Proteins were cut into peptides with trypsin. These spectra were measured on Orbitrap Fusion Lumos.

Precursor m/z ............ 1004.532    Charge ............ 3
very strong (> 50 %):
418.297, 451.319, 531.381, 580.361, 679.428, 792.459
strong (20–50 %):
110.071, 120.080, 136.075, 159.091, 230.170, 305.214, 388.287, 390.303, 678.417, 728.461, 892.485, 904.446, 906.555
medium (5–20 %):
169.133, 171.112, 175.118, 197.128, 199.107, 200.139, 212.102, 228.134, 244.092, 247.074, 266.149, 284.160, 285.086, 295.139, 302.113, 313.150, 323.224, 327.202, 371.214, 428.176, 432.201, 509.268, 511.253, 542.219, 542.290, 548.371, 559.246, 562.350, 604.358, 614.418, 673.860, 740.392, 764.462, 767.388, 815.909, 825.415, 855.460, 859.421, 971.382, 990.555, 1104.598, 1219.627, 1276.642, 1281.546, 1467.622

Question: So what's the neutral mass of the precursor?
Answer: By the relation M = (m/z − 1.00728) × 3, M is 3010.574 Da.

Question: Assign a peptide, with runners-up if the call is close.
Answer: [+304.2071]-LLM[+15.9949]NPTNDGGQWDMLVNIVEK[+304.2071]
Confidence: 99%

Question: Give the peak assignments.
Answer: y1 = 451.32 | y2 = 580.36 | y3 = 679.43 | y5 = 906.56 | b1 = 418.30 | b2 = 531.38 | b3 = 678.42 | b4 = 792.46 | b6 = 990.56 | b7 = 1104.60 | b8 = 1219.63 | b9 = 1276.64 | y2-H2O = 562.35 | b3-CH4SO = 614.42 | b4-CH4SO = 728.46 | a1 = 390.30 | a4 = 764.46 | PT-CO internal = 171.11 | PT internal = 199.11 | NI-CO internal = 200.14 | NP internal = 212.10 | NI internal = 228.13 | DM internal = 247.07 | NPT-H2O internal = 295.14 | WD internal = 302.11 | NPT internal = 313.15 | LVN internal = 327.20 | PTND internal = 428.18 | PTNDGG internal = 542.22 | immonium W = 159.09 | cleaved tag = 305.21

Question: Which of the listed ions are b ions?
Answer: b1, b2, b3, b4, b6, b7, b8 and b9.

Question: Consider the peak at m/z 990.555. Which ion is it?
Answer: m/z 990.555 is b6: the first 6 residues (LLMNPT), charge 1+.